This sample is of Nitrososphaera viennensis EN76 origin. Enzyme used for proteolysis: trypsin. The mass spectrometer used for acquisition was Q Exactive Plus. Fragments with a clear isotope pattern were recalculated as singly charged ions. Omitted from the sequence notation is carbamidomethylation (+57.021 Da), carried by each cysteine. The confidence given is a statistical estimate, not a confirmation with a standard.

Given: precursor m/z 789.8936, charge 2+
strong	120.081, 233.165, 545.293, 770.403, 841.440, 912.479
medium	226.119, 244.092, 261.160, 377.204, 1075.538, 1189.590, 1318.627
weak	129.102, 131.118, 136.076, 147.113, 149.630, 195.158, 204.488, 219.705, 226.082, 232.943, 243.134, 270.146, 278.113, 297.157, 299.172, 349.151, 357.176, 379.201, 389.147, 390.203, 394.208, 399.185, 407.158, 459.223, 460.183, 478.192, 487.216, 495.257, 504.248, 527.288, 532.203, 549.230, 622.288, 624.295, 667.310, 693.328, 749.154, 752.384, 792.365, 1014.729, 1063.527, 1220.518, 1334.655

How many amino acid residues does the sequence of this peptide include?
Peptide length = 14 residues.

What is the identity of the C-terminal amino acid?
K, lysine.

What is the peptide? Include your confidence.
FIENYAAPQPATEK (99%)

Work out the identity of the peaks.
imm F (120.081); y1-H2O (129.102); imm Y (136.076); y1 (147.113); internal-EN-H2O (226.082); internal-PQ (226.119); a2 (233.165); internal-IE (243.134); internal-EN (244.092); b2 (261.160); internal-PAT (270.146); internal-NY (278.113); internal-APQ (297.157); internal-NYA (349.151); internal-IEN (357.176); y3 (377.204); internal-ENY-H2O (389.147); b3 (390.203); internal-APQP (394.208); internal-PATE (399.185); internal-ENY (407.158); internal-ENYA (478.192); b4-NH3 (487.216); internal-PQPAT (495.257); b4 (504.248); y5-H2O (527.288); y5 (545.293); internal-PQPATE (624.295); b5 (667.310); y7 (770.403); b7-NH3 (792.365); y8 (841.440); y9 (912.479); y10 (1075.538); y11 (1189.590); y12 (1318.627)

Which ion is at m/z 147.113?
You are looking at y1 at m/z 147.113, which corresponds to the last residue (K), charge 1+.

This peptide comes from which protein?
Peptidyl-prolyl cis-trans isomerase (NVIE_012080, A0A060HPH9), residues 211 to 224.

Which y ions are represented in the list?
y1, y3, y5, y7, y8, y9, y10, y11 and y12.